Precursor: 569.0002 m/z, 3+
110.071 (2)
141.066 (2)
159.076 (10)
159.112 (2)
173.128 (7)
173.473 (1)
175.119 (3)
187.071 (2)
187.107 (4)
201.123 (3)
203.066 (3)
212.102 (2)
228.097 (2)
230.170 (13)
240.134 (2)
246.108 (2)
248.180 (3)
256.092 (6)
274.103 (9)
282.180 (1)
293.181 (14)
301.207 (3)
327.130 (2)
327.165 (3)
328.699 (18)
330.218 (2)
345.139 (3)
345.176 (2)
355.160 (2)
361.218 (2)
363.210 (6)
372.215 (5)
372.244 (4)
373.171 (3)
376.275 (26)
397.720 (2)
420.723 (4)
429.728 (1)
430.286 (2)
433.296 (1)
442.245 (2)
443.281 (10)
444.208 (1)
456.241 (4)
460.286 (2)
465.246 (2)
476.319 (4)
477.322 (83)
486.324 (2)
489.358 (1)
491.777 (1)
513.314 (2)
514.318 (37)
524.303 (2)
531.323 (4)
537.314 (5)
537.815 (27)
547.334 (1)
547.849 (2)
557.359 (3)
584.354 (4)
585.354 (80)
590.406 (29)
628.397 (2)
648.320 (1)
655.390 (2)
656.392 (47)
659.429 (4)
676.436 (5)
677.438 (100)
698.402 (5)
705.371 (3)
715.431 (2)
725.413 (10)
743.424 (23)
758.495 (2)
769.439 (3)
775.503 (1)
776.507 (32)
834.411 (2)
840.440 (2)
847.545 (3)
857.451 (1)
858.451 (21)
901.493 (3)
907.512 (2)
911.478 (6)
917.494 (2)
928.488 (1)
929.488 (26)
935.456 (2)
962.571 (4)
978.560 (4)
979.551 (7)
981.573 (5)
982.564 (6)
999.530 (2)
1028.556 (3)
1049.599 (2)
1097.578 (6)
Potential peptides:
- [TMT6plex]-AAAAAASN[Deamidated]AVSITK[TMT6plex] | secure
PTMs: a TMT 6/10/11-plex tag on the N-terminus, deamidation on N8 and a TMT 6/10/11-plex tag on K14; Precursor error: -2.1 ppm; Matched intensity: 76%; Bond coverage: 13 of 13; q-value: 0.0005; Source protein: NADH-ubiquinone oxidoreductase-like protein (CTHT_0063510, G0SEF0); Location: 5-18; Taxon: Chaetomium thermophilum; Stretches of unproven order: none
Identified fragments: y1 (376.275) | y2 (477.322) | y3 (590.406) | y4 (677.438) | y5 (776.507) | y6 (847.545) | y7 (962.571) | y8 (1049.599) | b1 (301.207) | b2 (372.244) | b3 (443.281) | b4 (514.318) | b5 (585.354) | b6 (656.392) | b7 (743.424) | b8 (858.451) | b9 (929.488) | b10 (1028.556) | y4-18 (659.429) | y4-18^2 (330.218) | y5-18 (758.495) | b7-18 (725.413) | b8-18 (840.440) | b9-18 (911.478) | b11-18 (1097.578) | a4 (486.324) | a5 (557.359) | a6 (628.397) | a7 (715.431) | a9 (901.493) | int(AS-18) (141.066) | int(AS) (159.076) | int(VS-28) (159.112) | int(SI-28) (173.128) | int(N[Deamidated]A) (187.071) | int(VS) (187.107) | int(SI) (201.123) | int(SN[Deamidated]) (203.066) | int(ASN[Deamidated]-18) (256.092) | int(ASN[Deamidated]) (274.103) | int(AASN[Deamidated]) (345.139) | int(SN[Deamidated]AV) (373.171) | tag ion (230.170)

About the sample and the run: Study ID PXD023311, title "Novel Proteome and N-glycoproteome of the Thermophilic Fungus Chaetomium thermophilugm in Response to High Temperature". The sample derives from Thermochaetoides thermophila. Digested with trypsin. The measurements used Q Exactive Plus as the mass spectrometer and HCD for fragmentation.